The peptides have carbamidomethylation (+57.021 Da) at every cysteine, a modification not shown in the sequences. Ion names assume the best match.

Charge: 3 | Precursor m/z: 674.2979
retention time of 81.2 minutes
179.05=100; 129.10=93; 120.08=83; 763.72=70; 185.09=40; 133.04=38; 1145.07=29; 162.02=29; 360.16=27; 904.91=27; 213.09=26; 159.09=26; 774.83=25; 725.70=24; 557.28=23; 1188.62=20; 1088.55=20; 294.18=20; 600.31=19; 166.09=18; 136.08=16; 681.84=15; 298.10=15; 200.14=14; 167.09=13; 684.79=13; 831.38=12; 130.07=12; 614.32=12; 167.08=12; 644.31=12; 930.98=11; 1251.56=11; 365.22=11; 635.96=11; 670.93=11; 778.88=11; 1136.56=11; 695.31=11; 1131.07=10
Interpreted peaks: {"120.08": "immonium F", "133.04": "immonium C(cam)", "136.08": "immonium Y", "166.09": "y1", "185.09": "a2", "213.09": "b2", "294.18": "y2", "360.16": "b3", "365.22": "y3", "635.96": "y15^3", "774.83": "y12^2", "831.38": "y13^2", "904.91": "y14^2"}
Leading candidate: DPFLCHACGFCKYAKF [probable]
PTMs: only the fixed ones | Elemental formula: C92H129N23O23S3 | Calculated mass: 2019.8794 Da | Neutral mass: 2019.872 Da | Order not shown by the fragments: C5-Y13

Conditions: Species of origin: Trichoplusia ni. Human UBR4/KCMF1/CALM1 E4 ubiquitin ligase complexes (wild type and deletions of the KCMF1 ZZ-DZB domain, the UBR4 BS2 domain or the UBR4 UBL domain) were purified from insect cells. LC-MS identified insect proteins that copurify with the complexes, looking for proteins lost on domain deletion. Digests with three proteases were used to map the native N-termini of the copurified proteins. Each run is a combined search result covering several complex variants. Experimental condition: strain: High Five cells; material: purified recombinant human UBR4/KCMF1/CALM1 complex with copurified insect proteins; extract: HisTrap affinity and size-exclusion purification. The sample was digested using Asp-N. Mass spectrometer: Orbitrap Exploris 480. Fragmentation method: HCD.